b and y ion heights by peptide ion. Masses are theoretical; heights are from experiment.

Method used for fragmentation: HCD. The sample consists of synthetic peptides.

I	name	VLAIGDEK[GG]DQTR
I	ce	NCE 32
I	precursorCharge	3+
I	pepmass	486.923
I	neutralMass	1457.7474
mass/charge,intensity,label
175.119,15.0,y1
213.160,45.0,b2
276.167,14.0,y2
284.197,13.0,b3
381.199,6.0,y5^2
404.225,22.0,y3
445.720,5.0,y6^2
503.233,20.0,y7^2
519.252,46.0,y4
531.744,49.0,y8^2
588.286,36.0,y9^2
623.805,22.0,y10^2
680.347,6.0,y11^2
761.390,23.0,y5
890.433,17.0,y6
1005.460,17.0,y7
1062.481,100.0,y8
1175.565,5.0,y9

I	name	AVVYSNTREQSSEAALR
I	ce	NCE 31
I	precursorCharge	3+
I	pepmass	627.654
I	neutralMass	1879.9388
mass/charge,intensity,label
171.113,23.0,b2
175.119,3.0,y1
270.181,9.0,b3
430.277,4.0,y4
559.320,1.0,y5
573.797,2.0,y10^2
624.321,4.0,y11^2
646.352,2.0,y6
681.342,9.0,y12^2
724.858,59.0,y13^2
733.384,3.0,y7
797.379,5.0,b15^2
806.390,100.0,y14^2
855.924,88.0,y15^2
861.442,2.0,y8
905.458,1.0,y16^2
990.485,1.0,y9

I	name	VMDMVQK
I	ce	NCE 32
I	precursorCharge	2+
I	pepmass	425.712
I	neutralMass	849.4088
mass/charge,intensity,label
147.113,17.0,y1
231.116,10.0,b2
275.171,43.0,y2
346.143,24.0,b3
374.240,39.0,y3
477.184,5.0,b4
505.280,33.0,y4
620.307,100.0,y5
751.348,56.0,y6

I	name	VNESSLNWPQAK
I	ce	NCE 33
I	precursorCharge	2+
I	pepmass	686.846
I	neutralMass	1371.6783
mass/charge,intensity,label
147.113,5.0,y1
214.119,31.0,b2
218.150,9.0,y2
343.161,9.0,b3
346.208,4.0,y3
443.261,100.0,y4
629.341,22.0,y5
743.383,18.0,y6
856.468,12.0,y7
930.432,2.0,b8
943.500,20.0,y8
1030.532,26.0,y9
1159.574,15.0,y10
1273.617,3.0,y11

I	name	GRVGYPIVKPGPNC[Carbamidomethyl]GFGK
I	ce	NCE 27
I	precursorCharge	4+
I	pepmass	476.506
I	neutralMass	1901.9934
mass/charge,intensity,label
147.113,5.0,y1
204.134,8.0,y2
214.130,2.0,b2
267.145,3.0,b5^2
284.631,1.0,y5^2
315.672,89.0,b6^2
351.203,2.0,y3
370.220,15.0,b4
372.214,5.0,b7^2
390.179,2.0,y7^2
408.224,7.0,y4
457.580,92.0,y13^3
467.216,55.0,y9^2
531.263,24.0,y10^2
533.283,100.0,b5
562.832,6.0,b11^2
568.255,6.0,y5
580.798,65.0,y11^2
586.303,2.0,b17^3
630.336,2.0,b6
637.340,25.0,y12^2
668.380,3.0,b13^2
682.298,3.0,y6
685.866,41.0,y13^2
743.420,6.0,b7
779.350,2.0,y7
836.372,3.0,y8
842.488,2.0,b8
933.425,54.0,y9
1061.520,2.0,y10

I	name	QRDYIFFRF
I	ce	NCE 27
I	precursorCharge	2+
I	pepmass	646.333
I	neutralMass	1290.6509
mass/charge,intensity,label
166.086,19.0,y1
285.167,20.6,b2
322.187,7.9,y2
400.194,41.3,b3
412.208,3.2,b6^2
469.256,12.7,y3
563.257,6.3,b4
563.793,100.0,b8^2
582.303,6.3,y8^2
616.324,38.1,y4
676.341,33.3,b5
729.408,15.9,y5
823.410,31.7,b6
892.472,49.2,y6
970.478,15.9,b7
1007.499,39.7,y7

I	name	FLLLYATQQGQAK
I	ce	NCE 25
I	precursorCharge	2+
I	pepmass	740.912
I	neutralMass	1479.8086
mass/charge,intensity,label
147.113,5.0,y1
218.150,9.0,y2
261.160,76.0,b2
346.208,3.0,y3
374.244,85.0,b3
403.230,15.0,y4
487.328,21.0,b4
497.751,6.0,y9^2
531.289,11.0,y5
554.293,6.0,y10^2
610.835,10.0,y11^2
650.391,9.0,b5
659.347,13.0,y6
721.428,6.0,b6
760.395,41.0,y7
822.476,2.0,b7
831.432,69.0,y8
950.535,2.0,b8
994.495,100.0,y9
1078.593,2.0,b9
1107.579,39.0,y10
1220.663,21.0,y11
1263.673,1.0,b11
1334.710,2.0,b12